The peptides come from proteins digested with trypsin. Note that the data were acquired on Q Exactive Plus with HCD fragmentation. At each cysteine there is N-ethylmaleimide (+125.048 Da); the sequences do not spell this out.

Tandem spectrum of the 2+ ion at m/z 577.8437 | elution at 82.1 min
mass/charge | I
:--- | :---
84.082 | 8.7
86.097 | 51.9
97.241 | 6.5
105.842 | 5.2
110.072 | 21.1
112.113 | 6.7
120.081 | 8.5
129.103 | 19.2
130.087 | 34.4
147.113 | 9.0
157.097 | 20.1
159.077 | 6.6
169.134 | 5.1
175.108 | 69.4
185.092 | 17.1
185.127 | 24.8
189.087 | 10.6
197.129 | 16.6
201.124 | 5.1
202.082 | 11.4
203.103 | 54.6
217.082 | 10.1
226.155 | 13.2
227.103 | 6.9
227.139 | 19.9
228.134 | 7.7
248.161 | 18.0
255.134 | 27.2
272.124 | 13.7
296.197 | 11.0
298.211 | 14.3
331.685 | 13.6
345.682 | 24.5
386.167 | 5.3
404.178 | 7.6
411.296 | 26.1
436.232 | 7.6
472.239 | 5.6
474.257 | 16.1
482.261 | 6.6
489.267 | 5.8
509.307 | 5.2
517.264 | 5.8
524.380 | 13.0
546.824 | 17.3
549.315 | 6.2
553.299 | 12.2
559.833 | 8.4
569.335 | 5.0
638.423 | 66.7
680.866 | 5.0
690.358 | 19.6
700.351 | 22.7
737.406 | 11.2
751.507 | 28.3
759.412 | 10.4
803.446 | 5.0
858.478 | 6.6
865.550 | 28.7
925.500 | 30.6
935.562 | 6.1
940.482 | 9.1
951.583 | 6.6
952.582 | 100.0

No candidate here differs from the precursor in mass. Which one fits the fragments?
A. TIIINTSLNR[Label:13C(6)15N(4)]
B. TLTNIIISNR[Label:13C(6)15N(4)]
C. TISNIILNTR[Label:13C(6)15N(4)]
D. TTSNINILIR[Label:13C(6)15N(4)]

TTSNINILIR[Label:13C(6)15N(4)], listed as D. In terms of matched b and y ions, the counts are 1 for A, 1 for B, 1 for C and 11 for D.

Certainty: secure
Peak labels: 86.097 -> Imm-L/I, 175.108 -> a2+, 185.092 -> b2-H2O+, 185.127 -> y1+, 189.087 -> internal TS, 202.082 -> internal SN, 203.103 -> b2+, 228.134 -> internal NI, 272.124 -> b3-H2O+, 298.211 -> y2+, 386.167 -> b4-H2O+, 404.178 -> b4+, 411.296 -> y3+, 489.267 -> a5+, 517.264 -> b5+, 524.380 -> y4+, 569.335 -> precursor-NH3++, 638.423 -> y5+, 751.507 -> y6+, 865.550 -> y7+, 935.562 -> y8-NH3+, 952.582 -> y8+